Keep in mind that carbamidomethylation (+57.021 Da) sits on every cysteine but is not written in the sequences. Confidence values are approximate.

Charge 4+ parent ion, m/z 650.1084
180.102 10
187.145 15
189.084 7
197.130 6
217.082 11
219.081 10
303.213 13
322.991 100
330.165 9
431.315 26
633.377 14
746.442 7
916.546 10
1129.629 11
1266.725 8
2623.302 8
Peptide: TDLM[Oxidation]AVTLAQSLAHNVGIISDKRK
Match confidence: 0.90
Could also be: none found
Modifications: oxidation on M4 | Molecular formula: C111H193N33O36S | Calculated mass: 2596.4007 Da | Backbone bonds with an ion: 8 of 23 | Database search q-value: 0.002 | From protein: Disintegrin and metalloproteinase domain-containing protein 22 (Adam22, Q9R1V6) | Protein's organism: Mus musculus | Measured neutral mass: 2596.404 Da
Peak assignments: 189.084 [a2] | 217.082 [b2] | 303.213 [y2] | 330.165 [b3] | 431.315 [y3] | 633.377 [y5] | 746.442 [y6] | 916.546 [y8] | 1266.725 [y11]

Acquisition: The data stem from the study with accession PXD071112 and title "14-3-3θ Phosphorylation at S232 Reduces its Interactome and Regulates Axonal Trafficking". The material is from Mus musculus. Sample conditions: material: cerebral cortex; genotype: 14-3-3θ S232A knock-in; sex: female; time: 3 months of age; extract: anti-14-3-3θ immunoprecipitation. Enzymatic digestion was performed using trypsin. Fragmentation was carried out by HCD, with LTQ Orbitrap Velos as the instrument.